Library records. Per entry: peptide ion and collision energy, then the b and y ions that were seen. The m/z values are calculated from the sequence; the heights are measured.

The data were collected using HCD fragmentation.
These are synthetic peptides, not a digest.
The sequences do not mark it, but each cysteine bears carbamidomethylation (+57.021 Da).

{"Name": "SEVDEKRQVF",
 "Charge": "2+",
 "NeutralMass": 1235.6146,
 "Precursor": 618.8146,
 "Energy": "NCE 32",
 "peaks": [[166.086,8,"y_1"],[217.082,100,"b_2"],[265.155,3,"y_2"],[316.150,10,"b_3"],[339.208,2,"y_5(2+)"],[403.730,14,"y_6(2+)"],[422.712,2,"b_7(2+)"],[431.177,7,"b_4"],[461.243,18,"y_7(2+)"],[486.741,12,"b_8(2+)"],[510.777,57,"y_8(2+)"],[536.275,22,"b_9(2+)"],[549.314,17,"y_4"],[560.220,2,"b_5"],[575.299,9,"y_9(2+)"],[677.409,26,"y_5"],[806.452,25,"y_6"],[844.416,5,"b_7"],[921.479,54,"y_7"],[972.474,3,"b_8"],[1020.547,32,"y_8"],[1071.543,1,"b_9"]]}

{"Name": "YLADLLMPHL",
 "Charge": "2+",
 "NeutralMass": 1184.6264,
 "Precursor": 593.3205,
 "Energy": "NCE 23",
 "peaks": [[269.161,9,"y_2"],[277.155,50,"b_2"],[348.192,11,"b_3"],[366.214,32,"y_3"],[463.219,13,"b_4"],[497.254,29,"y_4"],[511.789,3,"y_9(2+)"],[527.773,2,"b_9(2+)"],[576.303,12,"b_5"],[610.338,27,"y_5"],[689.387,13,"b_6"],[723.422,14,"y_6"],[820.427,5,"b_7"],[838.449,26,"y_7"],[909.486,100,"y_8"],[1022.570,7,"y_9"]]}

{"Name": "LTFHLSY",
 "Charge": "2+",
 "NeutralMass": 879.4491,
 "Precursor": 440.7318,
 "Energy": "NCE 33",
 "peaks": [[182.081,99,"y_1"],[215.139,35,"b_2"],[269.113,46,"y_2"],[499.266,100,"b_4"],[519.256,68,"y_4"],[612.350,14,"b_5"],[666.325,40,"y_5"],[699.382,14,"b_6"],[767.372,65,"y_6"]]}

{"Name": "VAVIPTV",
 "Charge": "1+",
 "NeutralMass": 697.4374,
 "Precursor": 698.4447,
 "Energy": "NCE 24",
 "peaks": [[270.181,16,"b_3"],[316.187,100,"y_3"],[383.265,29,"b_4"],[429.271,7,"y_4"],[480.318,2,"b_5"],[528.339,1,"y_5"],[581.366,2,"b_6"]]}

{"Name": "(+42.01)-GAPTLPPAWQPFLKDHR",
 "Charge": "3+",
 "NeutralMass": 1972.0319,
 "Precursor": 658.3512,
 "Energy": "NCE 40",
 "peaks": [[171.076,6,"b_2"],[175.119,27,"y_1"],[268.129,7,"b_3"],[312.178,100,"y_2"],[369.177,5,"b_4"],[408.230,2,"y_6(2+)"],[427.205,7,"y_3"],[456.756,3,"y_7(2+)"],[555.300,3,"y_4"],[697.870,3,"y_11(2+)"],[746.396,9,"y_12(2+)"],[747.404,4,"b_8"],[815.452,3,"y_6"],[912.505,37,"y_7"],[937.507,2,"y_16(2+)"],[1040.564,5,"y_8"],[1226.643,3,"y_9"],[1297.680,3,"y_10"],[1394.733,4,"y_11"]]}

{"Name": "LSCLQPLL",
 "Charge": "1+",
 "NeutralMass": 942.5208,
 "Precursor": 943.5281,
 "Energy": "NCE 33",
 "peaks": [[201.123,8,"b_2"],[245.186,22,"y_2"],[342.239,47,"y_3"],[361.154,100,"b_3"],[470.297,4,"y_4"],[474.238,29,"b_4"],[602.297,13,"b_5"],[699.349,4,"b_6"],[812.433,2,"b_7"]]}

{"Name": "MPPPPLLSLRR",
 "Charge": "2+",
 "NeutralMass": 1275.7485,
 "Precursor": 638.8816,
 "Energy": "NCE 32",
 "peaks": [[175.119,17,"y_1"],[229.101,16,"b_2"],[326.153,24,"b_3"],[423.206,2,"b_4"],[427.782,6,"y_7(2+)"],[476.309,34,"y_8(2+)"],[524.835,100,"y_9(2+)"],[531.336,1,"y_4"],[573.361,69,"y_10(2+)"],[854.557,9,"y_7"],[951.610,26,"y_8"],[1048.663,61,"y_9"],[1102.644,5,"b_10"],[1145.715,3,"y_10"]]}

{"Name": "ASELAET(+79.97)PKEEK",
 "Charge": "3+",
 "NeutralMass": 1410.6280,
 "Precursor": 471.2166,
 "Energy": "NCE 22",
 "peaks": [[147.113,7,"y_1"],[159.076,32,"b_2"],[276.155,11,"y_2"],[288.119,10,"b_3"],[315.676,2,"y_5(2+)"],[401.203,7,"b_4"],[405.198,2,"y_3"],[406.184,6,"y_6(2+)"],[472.240,3,"b_5"],[506.223,79,"y_8(2+)"],[562.765,100,"y_9(2+)"],[627.287,80,"y_10(2+)"],[630.346,10,"y_5"],[670.803,77,"y_11(2+)"],[811.360,3,"y_6"],[1011.439,5,"y_8"]]}

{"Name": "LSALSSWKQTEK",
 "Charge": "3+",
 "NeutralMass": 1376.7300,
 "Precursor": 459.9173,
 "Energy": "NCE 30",
 "peaks": [[147.113,30,"y_1"],[201.123,24,"b_2"],[272.160,13,"b_3"],[276.155,6,"y_2"],[377.203,10,"y_3"],[410.222,7,"y_6(2+)"],[453.738,10,"y_7(2+)"],[497.254,43,"y_8(2+)"],[505.262,11,"y_4"],[553.796,38,"y_9(2+)"],[589.314,49,"y_10(2+)"],[632.830,100,"y_11(2+)"],[819.436,17,"y_6"],[906.468,27,"y_7"],[993.500,50,"y_8"],[1106.584,9,"y_9"]]}

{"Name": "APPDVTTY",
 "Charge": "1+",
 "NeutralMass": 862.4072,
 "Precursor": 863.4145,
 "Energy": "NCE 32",
 "peaks": [[169.097,63,"b_2"],[182.081,2,"y_1"],[266.150,8,"b_3"],[283.129,4,"y_2"],[384.177,2,"y_3"],[480.245,71,"b_5"],[581.293,23,"b_6"],[682.341,13,"b_7"],[695.325,16,"y_6"],[792.377,100,"y_7"]]}

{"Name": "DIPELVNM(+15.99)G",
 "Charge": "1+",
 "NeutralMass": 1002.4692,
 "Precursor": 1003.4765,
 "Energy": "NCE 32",
 "peaks": [[223.075,50,"y_2"],[337.118,100,"y_3"],[436.186,35,"y_4"],[455.214,81,"b_4"],[549.270,31,"y_5"],[568.298,61,"b_5"],[667.366,23,"b_6"],[775.365,77,"y_7"]]}

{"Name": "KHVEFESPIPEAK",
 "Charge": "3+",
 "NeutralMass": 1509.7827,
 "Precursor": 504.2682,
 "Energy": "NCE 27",
 "peaks": [[147.113,2,"y_1"],[218.150,18,"y_2"],[222.626,6,"y_4(2+)"],[266.161,4,"b_2"],[321.174,6,"b_5(2+)"],[327.695,36,"y_6(2+)"],[365.230,5,"b_3"],[371.211,16,"y_7(2+)"],[385.695,16,"b_6(2+)"],[429.211,28,"b_7(2+)"],[444.245,100,"y_4"],[477.738,25,"b_8(2+)"],[494.272,6,"b_4"],[534.280,4,"b_9(2+)"],[557.329,9,"y_5"],[623.322,2,"y_11(2+)"],[641.341,7,"b_5"],[647.327,1,"b_11(2+)"],[654.382,58,"y_6"],[682.846,2,"b_12(2+)"],[691.851,1,"y_12(2+)"],[741.414,24,"y_7"],[770.383,15,"b_6"],[857.415,23,"b_7"],[870.457,3,"y_8"],[1067.552,4,"b_9"]]}

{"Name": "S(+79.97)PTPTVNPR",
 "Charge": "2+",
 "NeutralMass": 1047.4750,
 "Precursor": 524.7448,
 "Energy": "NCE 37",
 "peaks": [[175.119,6,"y_1"],[265.058,19,"b_2"],[272.172,16,"y_2"],[342.195,19,"y_6(2+)"],[366.106,3,"b_3"],[386.215,19,"y_3"],[485.283,18,"y_4"],[586.331,39,"y_5"],[683.383,100,"y_6"],[784.431,6,"y_7"]]}

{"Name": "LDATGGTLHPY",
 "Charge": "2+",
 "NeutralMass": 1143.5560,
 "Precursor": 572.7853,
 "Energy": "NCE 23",
 "peaks": [[229.118,64,"b_2"],[279.134,21,"y_2"],[300.155,35,"b_3"],[401.203,26,"b_4"],[416.193,9,"y_3"],[423.211,6,"y_8(2+)"],[458.225,6,"b_5"],[458.730,18,"y_9(2+)"],[515.246,2,"b_6"],[516.243,3,"y_10(2+)"],[529.277,5,"y_4"],[616.294,2,"b_7"],[630.325,7,"y_5"],[687.346,27,"y_6"],[729.378,2,"b_8"],[744.367,100,"y_7"],[845.415,59,"y_8"],[866.437,13,"b_9"],[916.452,69,"y_9"],[1031.479,28,"y_10"]]}